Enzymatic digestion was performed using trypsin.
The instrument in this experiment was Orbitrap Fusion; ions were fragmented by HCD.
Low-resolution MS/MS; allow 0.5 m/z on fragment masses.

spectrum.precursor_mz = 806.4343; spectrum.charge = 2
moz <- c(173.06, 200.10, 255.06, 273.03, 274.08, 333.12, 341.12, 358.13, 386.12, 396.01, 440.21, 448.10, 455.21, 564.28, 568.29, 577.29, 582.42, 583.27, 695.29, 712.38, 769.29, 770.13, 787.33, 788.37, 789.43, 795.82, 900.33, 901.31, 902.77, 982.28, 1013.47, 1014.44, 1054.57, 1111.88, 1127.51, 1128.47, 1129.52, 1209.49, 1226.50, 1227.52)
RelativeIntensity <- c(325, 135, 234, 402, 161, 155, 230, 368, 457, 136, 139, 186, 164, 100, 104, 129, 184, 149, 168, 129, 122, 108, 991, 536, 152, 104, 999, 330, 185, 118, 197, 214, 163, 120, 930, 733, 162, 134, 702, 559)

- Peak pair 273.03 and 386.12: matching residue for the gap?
  The difference is 113.09, which corresponds to leucine or isoleucine (L/I), residue mass 113.08.

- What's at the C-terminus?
  Lysine (K).

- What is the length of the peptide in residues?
  Length: 15 residues.

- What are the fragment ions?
  333.12 y3; 448.10 y4; 577.29 y5; 787.33 y7; 900.33 y8; 1013.47 y9; 1127.51 y10; 564.28 y10 2+; 1226.50 y11; 273.03 b3; 386.12 b4; 712.38 b7; 769.29 y7-H2O; 1209.49 y11-NH3; 255.06 b3-H2O; 695.29 b7-NH3; 358.13 a4; 788.37 y7 isotope; 901.31 y8 isotope; 1128.47 y10 isotope; 1227.52 y11 isotope

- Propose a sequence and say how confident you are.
  GTNIVNILPLEDGEK
Confidence: high, 99%

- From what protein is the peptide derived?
  DNA gyrase subunit A (gyrA, D6GSU6), residues 581 to 595.

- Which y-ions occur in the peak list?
  y3, y4, y5, y7, y8, y9, y10 and y11.

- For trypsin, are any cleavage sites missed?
  No site was missed.

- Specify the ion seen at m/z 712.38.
  The ion observed at m/z 712.38 is b7. It represents the first 7 residues (GTNIVNI), charge 1+.